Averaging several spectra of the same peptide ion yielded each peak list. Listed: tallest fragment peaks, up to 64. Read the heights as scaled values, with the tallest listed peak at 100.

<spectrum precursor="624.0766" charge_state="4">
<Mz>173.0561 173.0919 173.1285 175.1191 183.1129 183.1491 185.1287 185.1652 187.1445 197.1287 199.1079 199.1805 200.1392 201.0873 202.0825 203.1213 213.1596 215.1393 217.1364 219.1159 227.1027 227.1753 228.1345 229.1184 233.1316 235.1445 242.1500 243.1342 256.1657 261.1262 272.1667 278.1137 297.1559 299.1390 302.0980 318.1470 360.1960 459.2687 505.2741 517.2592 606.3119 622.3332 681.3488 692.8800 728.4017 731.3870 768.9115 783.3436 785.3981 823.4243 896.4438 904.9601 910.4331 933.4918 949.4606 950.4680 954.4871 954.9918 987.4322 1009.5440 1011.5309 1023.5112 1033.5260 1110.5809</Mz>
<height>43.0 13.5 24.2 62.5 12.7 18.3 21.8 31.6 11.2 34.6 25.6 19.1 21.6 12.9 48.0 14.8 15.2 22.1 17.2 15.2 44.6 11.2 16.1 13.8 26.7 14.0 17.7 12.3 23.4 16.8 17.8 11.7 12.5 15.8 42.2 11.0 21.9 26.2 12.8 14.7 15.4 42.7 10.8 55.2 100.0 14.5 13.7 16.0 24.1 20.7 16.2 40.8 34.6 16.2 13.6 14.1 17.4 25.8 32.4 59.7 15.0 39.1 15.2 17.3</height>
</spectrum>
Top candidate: SAISNLVYNAVNHTPEGTHITVR
Confidence in the match: 90%
Other contenders: nothing close
Intensity explained: 19% | Species: Escherichia coli | Order not fixed by the main ion series: S1-L6, N9-A10, N12-H13, P15-V22
Fragment matches: 175.1191 is y1, 1009.5440 is y9, 505.2741 is y9++, 1110.5809 is y10, 681.3488 is y12++, 823.4243 is y15++, 904.9601 is y16++, 954.4871 is y17++, 1033.5260 is b10, 896.4438 is y16-NH3++, 954.9918 is y17++ iso1

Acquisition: The analysed material came from Escherichia coli. Fragmentation method: HCD.